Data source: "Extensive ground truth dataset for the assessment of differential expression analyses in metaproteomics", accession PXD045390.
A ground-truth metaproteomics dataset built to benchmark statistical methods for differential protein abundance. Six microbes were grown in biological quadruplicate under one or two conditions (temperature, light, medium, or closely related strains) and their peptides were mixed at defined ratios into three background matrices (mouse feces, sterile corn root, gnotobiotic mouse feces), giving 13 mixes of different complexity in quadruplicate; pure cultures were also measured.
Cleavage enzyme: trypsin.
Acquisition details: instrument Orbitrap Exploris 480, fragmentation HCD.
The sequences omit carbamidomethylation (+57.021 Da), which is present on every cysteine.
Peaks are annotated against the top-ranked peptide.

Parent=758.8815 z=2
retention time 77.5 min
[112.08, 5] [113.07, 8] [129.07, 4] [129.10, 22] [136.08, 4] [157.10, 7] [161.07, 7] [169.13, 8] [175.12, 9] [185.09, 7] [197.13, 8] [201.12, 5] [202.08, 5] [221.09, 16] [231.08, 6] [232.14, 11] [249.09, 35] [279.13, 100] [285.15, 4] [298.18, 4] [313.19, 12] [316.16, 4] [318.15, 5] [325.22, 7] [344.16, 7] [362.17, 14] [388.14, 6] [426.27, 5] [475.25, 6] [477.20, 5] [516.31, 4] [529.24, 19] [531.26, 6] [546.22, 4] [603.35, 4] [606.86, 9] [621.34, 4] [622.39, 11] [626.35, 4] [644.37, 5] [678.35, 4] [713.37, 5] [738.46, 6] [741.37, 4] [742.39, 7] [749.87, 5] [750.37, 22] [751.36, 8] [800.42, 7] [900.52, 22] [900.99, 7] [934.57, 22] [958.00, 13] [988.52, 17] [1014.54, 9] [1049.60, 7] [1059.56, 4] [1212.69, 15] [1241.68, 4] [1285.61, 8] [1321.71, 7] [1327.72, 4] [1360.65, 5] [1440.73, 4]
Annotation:
- y1 +R, 175.12
- y2 +G, 232.14
- y9, 988.52
- y13, 1360.65
- b5, 529.24
- b12, 1285.61
- precursor-H2O^2, 749.87
- precursor-NH3^2, 750.37
Candidates, best first:
* RGEADALICGLEGR: 90%
Mods: only the fixed ones
Elemental formula: C61H105N21O22S
Calculated mass: 1515.7464 Da
Precursor error: +1.4 ppm
Explained intensity: 15%
Backbone bonds with an ion: 4 of 13
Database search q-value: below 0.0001